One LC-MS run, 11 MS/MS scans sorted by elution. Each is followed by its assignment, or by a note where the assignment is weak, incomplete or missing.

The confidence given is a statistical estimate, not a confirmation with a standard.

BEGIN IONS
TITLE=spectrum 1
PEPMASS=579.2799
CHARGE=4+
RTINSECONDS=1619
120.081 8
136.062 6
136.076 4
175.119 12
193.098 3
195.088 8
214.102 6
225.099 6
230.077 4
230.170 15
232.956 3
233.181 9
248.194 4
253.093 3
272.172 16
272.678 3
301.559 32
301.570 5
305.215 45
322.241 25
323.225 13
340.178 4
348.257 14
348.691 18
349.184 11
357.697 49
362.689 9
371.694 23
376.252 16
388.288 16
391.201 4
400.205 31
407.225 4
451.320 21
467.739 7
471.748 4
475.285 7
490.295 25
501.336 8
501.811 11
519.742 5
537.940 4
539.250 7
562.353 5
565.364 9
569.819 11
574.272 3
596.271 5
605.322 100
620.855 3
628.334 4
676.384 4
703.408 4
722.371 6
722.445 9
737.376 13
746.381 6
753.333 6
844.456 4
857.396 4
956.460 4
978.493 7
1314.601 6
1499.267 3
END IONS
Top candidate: (+304.21)-ANDHGYDNFRS(+79.97)SNK(+304.21) isolated at M+1 0.55; or (+304.21)-ANDHGYDNFRSS(+79.97)NK(+304.21) isolated at M+1 0.45
Labelled peaks, assuming the first: b3 = 605.322, tag ion = 305.215, b5++ = 400.205, b2 = 490.295, b4++ = 371.694, y1 = 451.320, b1 = 376.252, a1 = 348.257, y10-H3PO4++ = 737.376, y7-H3PO4++ = 569.819, y2 = 565.364, b4-H2O++ = 362.689, internal HG = 195.088, imm. F = 120.081, b7++ = 539.250, internal DH-CO = 225.099, b8++ = 596.271, internal ND = 230.077, imm. Y = 136.076, b5-H2O++ = 391.201, internal DH = 253.093

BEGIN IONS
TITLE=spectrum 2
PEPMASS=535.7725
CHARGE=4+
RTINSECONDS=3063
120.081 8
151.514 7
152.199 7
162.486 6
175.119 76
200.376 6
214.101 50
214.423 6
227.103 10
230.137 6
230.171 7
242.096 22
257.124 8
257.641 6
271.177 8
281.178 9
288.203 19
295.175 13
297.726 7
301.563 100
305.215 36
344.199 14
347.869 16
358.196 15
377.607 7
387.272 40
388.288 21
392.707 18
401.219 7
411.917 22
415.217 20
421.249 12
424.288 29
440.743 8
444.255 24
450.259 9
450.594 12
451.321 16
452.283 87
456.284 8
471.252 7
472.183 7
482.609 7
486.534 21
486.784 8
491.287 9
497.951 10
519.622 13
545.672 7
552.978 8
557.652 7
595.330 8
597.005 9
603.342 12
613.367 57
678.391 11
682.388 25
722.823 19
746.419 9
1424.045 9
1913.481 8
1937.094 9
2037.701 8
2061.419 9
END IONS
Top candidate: (+304.21)-FHS(+79.97)GNK(+304.21)S(+79.97)PEVLR isolated at M+1 0.99
Modified residues: a TMTpro tag on the N-terminus, phosphorylation on S3, a TMTpro tag on K6 and phosphorylation on S7
Elemental formula: C76[13C]14H147N21[15N]4O30P2
Share of listed intensity explained: 39%
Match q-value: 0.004
Labelled peaks: b1 = 452.283, y1 = 175.119, y5 = 613.367, y3 = 387.272, tag ion = 305.215, a1 = 424.288, y6-H3PO4 = 682.388, b5-H3PO4++ = 415.217, y2 = 288.203, b4-H3PO4++ = 358.196, b2++ = 295.175, y2-NH3 = 271.177, imm. F = 120.081

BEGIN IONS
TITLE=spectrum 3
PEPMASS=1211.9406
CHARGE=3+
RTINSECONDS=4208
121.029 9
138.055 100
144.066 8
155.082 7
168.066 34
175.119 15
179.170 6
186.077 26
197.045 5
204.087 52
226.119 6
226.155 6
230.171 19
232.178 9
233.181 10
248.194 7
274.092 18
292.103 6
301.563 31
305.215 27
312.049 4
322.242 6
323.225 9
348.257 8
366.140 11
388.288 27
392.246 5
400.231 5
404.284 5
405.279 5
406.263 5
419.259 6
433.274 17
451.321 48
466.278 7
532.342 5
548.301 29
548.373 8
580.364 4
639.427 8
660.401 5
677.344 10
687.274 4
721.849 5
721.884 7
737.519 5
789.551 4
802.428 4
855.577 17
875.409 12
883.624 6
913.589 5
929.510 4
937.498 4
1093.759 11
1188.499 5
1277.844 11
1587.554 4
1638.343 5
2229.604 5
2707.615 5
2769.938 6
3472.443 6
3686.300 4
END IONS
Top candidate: (+304.21)-QDEM(+15.99)DES(+79.97)DDDLDDK(+304.21)PSPIK(+304.21)K(+304.21) isolated at M+1 0.90
Modified residues: a TMTpro tag on the N-terminus, oxidation on M4, phosphorylation on S7, a TMTpro tag on K14, a TMTpro tag on K19 and a TMTpro tag on K20
Elemental formula: C126[13C]28H251N28[15N]8O58PS
Share of listed intensity explained: 26%
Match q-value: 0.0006
Labelled peaks: y1 = 451.321, b2 = 548.301, tag ion = 305.215, y7++ = 855.577, b1 = 433.274, b5-CH4SO = 875.409, y6 = 1277.844, y4 = 1093.759, b3 = 677.344, y6++ = 639.427, y2 = 883.624, a1 = 405.279

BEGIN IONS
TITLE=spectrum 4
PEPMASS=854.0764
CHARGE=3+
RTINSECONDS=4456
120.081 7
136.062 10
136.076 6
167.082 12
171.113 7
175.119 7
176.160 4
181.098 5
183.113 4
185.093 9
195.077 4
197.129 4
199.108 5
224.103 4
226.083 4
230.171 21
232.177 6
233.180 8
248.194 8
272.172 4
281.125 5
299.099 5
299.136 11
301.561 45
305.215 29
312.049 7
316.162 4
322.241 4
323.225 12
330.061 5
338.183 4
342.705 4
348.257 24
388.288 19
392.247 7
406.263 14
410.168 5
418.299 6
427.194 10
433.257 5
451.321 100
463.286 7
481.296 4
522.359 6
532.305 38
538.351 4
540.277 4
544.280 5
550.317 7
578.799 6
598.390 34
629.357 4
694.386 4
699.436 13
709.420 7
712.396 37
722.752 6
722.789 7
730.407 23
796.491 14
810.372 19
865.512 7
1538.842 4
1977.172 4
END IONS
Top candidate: (+304.21)-TGSPT(+79.97)PSNQLNDS(+79.97)PTFK(+304.21) isolated at M+1 0.50; or (+304.21)-TGS(+79.97)PTPSNQLNDS(+79.97)PTFK(+304.21) isolated at M+1 0.45
Labelled peaks, assuming the first: y1 = 451.321, b3-H2O = 532.305, y2 = 598.390, tag ion = 305.215, b5-H3PO4 = 730.407, b5-H2O = 810.372, b1 = 406.263, y4 = 796.491, y3 = 699.436, internal PSN = 299.136, internal PSNQ = 427.194, imm. F = 120.081, b3 = 550.317, y5-H3PO4 = 865.512, b2 = 463.286, y5-H3PO4++ = 433.257, internal PSN-H2O = 281.125, b4-H2O = 629.357, internal PSNQL = 540.277

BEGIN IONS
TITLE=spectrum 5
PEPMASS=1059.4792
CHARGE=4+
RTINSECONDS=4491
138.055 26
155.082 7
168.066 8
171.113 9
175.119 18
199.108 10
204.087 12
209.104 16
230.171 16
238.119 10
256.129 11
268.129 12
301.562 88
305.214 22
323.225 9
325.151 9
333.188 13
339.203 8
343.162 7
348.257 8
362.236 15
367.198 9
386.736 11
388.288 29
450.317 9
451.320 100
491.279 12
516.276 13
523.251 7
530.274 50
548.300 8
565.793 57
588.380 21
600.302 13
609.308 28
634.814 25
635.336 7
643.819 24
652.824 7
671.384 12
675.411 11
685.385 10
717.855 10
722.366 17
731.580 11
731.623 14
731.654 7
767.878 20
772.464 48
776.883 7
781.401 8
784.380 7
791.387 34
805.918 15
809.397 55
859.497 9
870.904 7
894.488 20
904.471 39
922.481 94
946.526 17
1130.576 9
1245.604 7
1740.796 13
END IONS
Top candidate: (+304.21)-GEGSSSLHASSFT(+79.97)PGTS(+79.97)PTSVSSLDEDSDSSPSHK(+304.21) isolated at M+2 0.10; or (+304.21)-GEGSSSLHASSFT(+79.97)PGTSPTSVSSLDEDS(+79.97)DSSPSHK(+304.21) isolated at M+2 0.10; or (+304.21)-GEGSSSLHASSFTPGTS(+79.97)PTSVSSLDEDS(+79.97)DSSPSHK(+304.21) isolated at M+2 0.10; or (+304.21)-GEGSSSLHASS(+79.97)FTPGTS(+79.97)PTSVSSLDEDSDSSPSHK(+304.21) isolated at M+2 0.05; or another sequence or form 0.65
Labelled peaks, assuming the first: y1 = 451.320, b7 = 922.481, b9++ = 565.793, b6 = 809.397, b8++ = 530.274, y4 = 772.464, b7-H2O = 904.471, b6-H2O = 791.387, b10++ = 609.308, b11-H2O++ = 643.819, tag ion = 305.214, y2 = 588.380, b13-H3PO4++ = 767.878, a7 = 894.488, b5 = 722.366, y6 = 946.526, internal HA = 209.104, b1 = 362.236, b10-H2O++ = 600.302, b2 = 491.279, y3 = 675.411, internal PGT = 256.129, y4++ = 386.736, internal PT = 199.108, internal PGT-H2O = 238.119, y5 = 859.497, b9 = 1130.576, internal PT-CO = 171.113, a6 = 781.401, b3 = 548.300, internal PG = 155.082, b11++ = 652.824, y9-H2O = 1245.604, b4 = 635.336

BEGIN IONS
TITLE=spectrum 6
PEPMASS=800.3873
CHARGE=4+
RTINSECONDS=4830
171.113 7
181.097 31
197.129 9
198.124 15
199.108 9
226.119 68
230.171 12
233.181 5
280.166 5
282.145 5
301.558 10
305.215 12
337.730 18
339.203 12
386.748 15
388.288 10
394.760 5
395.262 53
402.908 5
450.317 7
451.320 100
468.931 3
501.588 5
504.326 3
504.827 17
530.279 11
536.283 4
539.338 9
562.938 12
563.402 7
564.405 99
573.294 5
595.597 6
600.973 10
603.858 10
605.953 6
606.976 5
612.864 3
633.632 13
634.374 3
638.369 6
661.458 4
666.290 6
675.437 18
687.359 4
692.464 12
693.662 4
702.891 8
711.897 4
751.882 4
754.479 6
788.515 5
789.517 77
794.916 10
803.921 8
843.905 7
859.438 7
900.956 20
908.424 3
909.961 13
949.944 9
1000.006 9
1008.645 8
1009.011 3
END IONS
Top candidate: (+304.21)-K(+304.21)RDS(+79.97)ES(+79.97)ESDET(+79.97)PTVPQLK(+304.21) 0.60; or (+304.21)-K(+304.21)RDS(+79.97)ES(+79.97)ES(+79.97)DETPTVPQLK(+304.21) 0.20; or (+304.21)-K(+304.21)RDS(+79.97)ES(+79.97)ESDETPT(+79.97)VPQLK(+304.21) 0.05
Labelled peaks, assuming the first: y1 = 451.320, y2 = 564.405, y4 = 789.517, internal PQ = 226.119, y4++ = 395.262, internal PT-H2O = 181.097, y3-NH3 = 675.437, b3++ = 504.827, y4-NH3++ = 386.748, internal PQ-CO = 198.124, tag ion = 305.215, y3 = 692.464, internal PQL = 339.203, b5-H3PO4++ = 603.858, b4-H3PO4++ = 539.338, internal PT = 199.108, internal VP = 197.129, b3 = 1008.645, internal PT-CO = 171.113, b6-H3PO4++ = 687.359, b7-H3PO4++ = 751.882

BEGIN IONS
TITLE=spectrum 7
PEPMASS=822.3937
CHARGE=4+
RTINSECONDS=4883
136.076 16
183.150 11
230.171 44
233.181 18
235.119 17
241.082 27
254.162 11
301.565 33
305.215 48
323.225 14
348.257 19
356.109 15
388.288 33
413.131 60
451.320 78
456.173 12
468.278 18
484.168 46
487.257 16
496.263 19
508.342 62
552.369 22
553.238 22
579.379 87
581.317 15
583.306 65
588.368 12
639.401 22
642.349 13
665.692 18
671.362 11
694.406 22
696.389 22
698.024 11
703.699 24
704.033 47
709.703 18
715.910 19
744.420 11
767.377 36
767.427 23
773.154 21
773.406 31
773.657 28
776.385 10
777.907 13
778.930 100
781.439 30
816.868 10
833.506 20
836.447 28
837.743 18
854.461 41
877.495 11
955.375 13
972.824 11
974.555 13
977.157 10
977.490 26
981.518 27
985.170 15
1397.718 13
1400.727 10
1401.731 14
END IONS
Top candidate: (+304.21)-YDLASHLGIRGS(+79.97)PRDS(+79.97)DAESDAGK(+304.21) isolated at M+1 0.99
Modified residues: a TMTpro tag on the N-terminus, phosphorylation on S12, phosphorylation on S16 and a TMTpro tag on K24
Elemental formula: C120[13C]14H217N35[15N]4O52P2
Share of listed intensity explained: 48%
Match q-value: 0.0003
Labelled peaks: b12-H3PO4++ = 778.930, y3 = 579.379, y1 = 451.320, b2 = 583.306, y2 = 508.342, tag ion = 305.215, b5 = 854.461, y12-H3PO4++ = 767.377, y5 = 781.439, b5-H2O = 836.447, y7 = 981.518, b4 = 767.427, b3 = 696.389, y4 = 694.406, b10++ = 715.910, b6++ = 496.263, b1 = 468.278, b6-H2O++ = 487.257, imm. Y = 136.076, b8++ = 581.317, internal PR = 254.162, b11++ = 744.420

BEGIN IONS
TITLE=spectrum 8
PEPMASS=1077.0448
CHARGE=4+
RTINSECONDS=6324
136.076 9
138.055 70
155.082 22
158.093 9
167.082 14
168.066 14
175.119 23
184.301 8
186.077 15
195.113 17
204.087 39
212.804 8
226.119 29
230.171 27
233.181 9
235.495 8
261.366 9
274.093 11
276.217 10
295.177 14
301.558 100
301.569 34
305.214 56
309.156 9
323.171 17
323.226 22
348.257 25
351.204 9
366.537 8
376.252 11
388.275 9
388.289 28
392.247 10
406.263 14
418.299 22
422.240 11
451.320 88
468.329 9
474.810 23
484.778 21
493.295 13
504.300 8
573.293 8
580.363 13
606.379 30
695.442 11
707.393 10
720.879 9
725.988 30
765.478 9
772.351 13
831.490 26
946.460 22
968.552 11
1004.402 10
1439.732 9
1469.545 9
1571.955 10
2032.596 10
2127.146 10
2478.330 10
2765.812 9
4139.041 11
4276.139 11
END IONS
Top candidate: not identified

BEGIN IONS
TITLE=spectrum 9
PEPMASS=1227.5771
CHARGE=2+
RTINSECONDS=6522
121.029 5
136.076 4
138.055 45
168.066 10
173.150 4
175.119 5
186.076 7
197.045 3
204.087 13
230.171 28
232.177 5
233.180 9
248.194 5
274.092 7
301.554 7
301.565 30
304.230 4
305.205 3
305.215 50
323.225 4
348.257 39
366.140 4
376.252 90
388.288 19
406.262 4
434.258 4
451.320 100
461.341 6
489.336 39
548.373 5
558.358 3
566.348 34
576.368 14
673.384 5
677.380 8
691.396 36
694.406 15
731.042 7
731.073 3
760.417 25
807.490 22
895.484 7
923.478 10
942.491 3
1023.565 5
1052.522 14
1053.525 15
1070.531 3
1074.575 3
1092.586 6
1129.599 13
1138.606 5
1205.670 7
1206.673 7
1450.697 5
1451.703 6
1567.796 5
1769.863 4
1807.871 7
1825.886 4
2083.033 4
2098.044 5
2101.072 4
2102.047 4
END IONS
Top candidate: (+304.21)-ALSDS(+79.97)YELS(+79.97)TDLQDK(+304.21) isolated at M+1 0.98
Modified residues: a TMTpro tag on the N-terminus, phosphorylation on S5, phosphorylation on S9 and a TMTpro tag on K15
Elemental formula: C87[13C]14H165N19[15N]4O42P2
Share of listed intensity explained: 64%
Labelled peaks: y1 = 451.320, b1 = 376.252, tag ion = 305.215, b2 = 489.336, a1 = 348.257, b4 = 691.396, y2 = 566.348, b5-H3PO4 = 760.417, y4 = 807.490, b7-H3PO4 13C = 1053.525, y3 = 694.406, b7-H3PO4 = 1052.522, b3 = 576.368, b6-H3PO4 = 923.478, y3-NH3 = 677.380, y8-H3PO4 13C = 1206.673, y8-H3PO4 = 1205.670, y7-H3PO4 = 1092.586, a2 = 461.341, a3 = 548.373, y6 = 1023.565, b4-H2O = 673.384, imm. Y = 136.076, b3-H2O = 558.358

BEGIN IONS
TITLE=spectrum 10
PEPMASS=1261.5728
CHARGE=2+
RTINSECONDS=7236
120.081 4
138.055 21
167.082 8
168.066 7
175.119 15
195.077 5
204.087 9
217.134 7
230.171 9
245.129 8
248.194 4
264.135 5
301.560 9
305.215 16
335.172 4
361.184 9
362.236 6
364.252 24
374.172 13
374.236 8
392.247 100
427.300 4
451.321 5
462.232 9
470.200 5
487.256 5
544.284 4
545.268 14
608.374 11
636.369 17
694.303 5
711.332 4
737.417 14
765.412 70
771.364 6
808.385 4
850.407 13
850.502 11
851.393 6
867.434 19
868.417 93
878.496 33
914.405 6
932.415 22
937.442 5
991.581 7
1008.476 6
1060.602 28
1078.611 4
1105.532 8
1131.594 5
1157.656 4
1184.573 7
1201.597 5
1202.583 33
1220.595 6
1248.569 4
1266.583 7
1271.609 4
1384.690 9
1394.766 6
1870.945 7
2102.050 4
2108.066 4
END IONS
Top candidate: (+304.21)-SPFEIISPPAS(+79.97)PPEM(+15.99)T(+79.97)GQ(+0.98)R 0.80; or another sequence or form 0.20
Labelled peaks: b1 = 392.247, b4 = 765.412, b5 = 878.496, b7-H2O = 1060.602, a1 = 364.252, b3 = 636.369, tag ion = 305.215, y1 = 175.119, a4 = 737.417, internal PFE = 374.172, a3 = 608.374, a5 = 850.502, y3 = 361.184, b6 = 991.581, y8-H3PO4 = 914.405, internal PFEI = 487.256, imm. F = 120.081, b7 = 1078.611, b8-H2O = 1157.656

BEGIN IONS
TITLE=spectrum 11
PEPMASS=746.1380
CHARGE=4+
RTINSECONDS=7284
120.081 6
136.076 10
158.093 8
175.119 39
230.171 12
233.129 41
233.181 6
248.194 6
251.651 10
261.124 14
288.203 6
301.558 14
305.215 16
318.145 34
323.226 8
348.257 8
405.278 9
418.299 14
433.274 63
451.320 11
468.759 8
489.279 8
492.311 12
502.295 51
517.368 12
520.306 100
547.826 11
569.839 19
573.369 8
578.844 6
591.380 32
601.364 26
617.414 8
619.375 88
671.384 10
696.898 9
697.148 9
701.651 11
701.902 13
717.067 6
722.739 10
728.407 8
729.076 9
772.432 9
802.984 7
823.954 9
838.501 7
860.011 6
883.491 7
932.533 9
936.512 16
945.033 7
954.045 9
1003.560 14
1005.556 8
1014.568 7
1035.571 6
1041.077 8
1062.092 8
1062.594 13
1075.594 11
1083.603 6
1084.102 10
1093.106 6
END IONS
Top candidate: (+304.21)-QSVPYGMAAVIRS(+79.97)PLRTS(+79.97)INSLR isolated at M+1 0.65; or (+304.21)-QSVPYGMAAVIRS(+79.97)PLRT(+79.97)SINSLR isolated at M+1 0.20; or (+304.21)-QSVPYGMAAVIRS(+79.97)PLRTSINS(+79.97)LR isolated at M+1 0.05
Labelled peaks, assuming the first: b2 = 520.306, b3 = 619.375, b1 = 433.274, b2-H2O = 502.295, internal PY-CO = 233.129, y1 = 175.119, internal PYG = 318.145, a3 = 591.380, b3-H2O = 601.364, y10-H3PO4++ = 569.839, b6 = 936.512, tag ion = 305.215, internal PY = 261.124, a2 = 492.311, imm. Y = 136.076, y6-H3PO4 = 671.384, y7-H3PO4 = 772.432, a1 = 405.278, b13-H3PO4++ = 823.954, y1-NH3 = 158.093, y4 = 489.279, y2 = 288.203

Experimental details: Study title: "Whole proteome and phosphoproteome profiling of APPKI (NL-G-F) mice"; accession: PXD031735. The sample was prepared from Mus musculus. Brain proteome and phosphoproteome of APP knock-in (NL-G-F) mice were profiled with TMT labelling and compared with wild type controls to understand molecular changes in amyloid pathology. Sample conditions: material: brain. Digest: trypsin. Fragmentation by HCD; spectra measured on Q Exactive HF.